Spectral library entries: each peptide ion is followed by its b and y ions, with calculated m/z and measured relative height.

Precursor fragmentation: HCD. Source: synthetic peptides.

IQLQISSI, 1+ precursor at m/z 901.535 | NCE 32
770.441; 1 b7
683.409; 1 b6
660.393; 1 y6
596.377; 4 b5
547.309; 1 y5
483.293; 20 b4
419.250; 2 y4
355.234; 35 b3
306.166; 2 y3
242.150; 100 b2
219.134; 3 y2
132.102; 1 y1

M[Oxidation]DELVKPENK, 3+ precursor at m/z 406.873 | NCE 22
827.499; 1 y7
714.414; 5 y6
615.346; 12 y5
604.265; 10 b5
536.288; 85 y9 2+
505.196; 18 b4
487.251; 100 y4
479.731; 4 b8 2+
478.774; 44 y8 2+
414.253; 67 y7 2+
392.112; 14 b3
390.198; 4 y3
357.711; 54 y6 2+
308.177; 58 y5 2+
263.070; 18 b2
261.156; 29 y2
244.129; 44 y4 2+
147.113; 10 y1

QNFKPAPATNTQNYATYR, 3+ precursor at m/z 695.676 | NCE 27
1231.570; 13 y10
1130.522; 18 y9
1069.542; 13 b10
1016.480; 34 y8
955.500; 25 b9
915.432; 63 y7
854.452; 20 b8
788.381; 41 b14 2+
787.373; 100 y6
686.362; 24 b6
673.330; 50 y5
585.799; 17 b11 2+
510.267; 49 y4
508.743; 15 y8 2+
478.253; 12 b9 2+
458.220; 10 y7 2+
439.230; 25 y3
338.182; 10 y2
243.109; 32 b2
175.119; 16 y1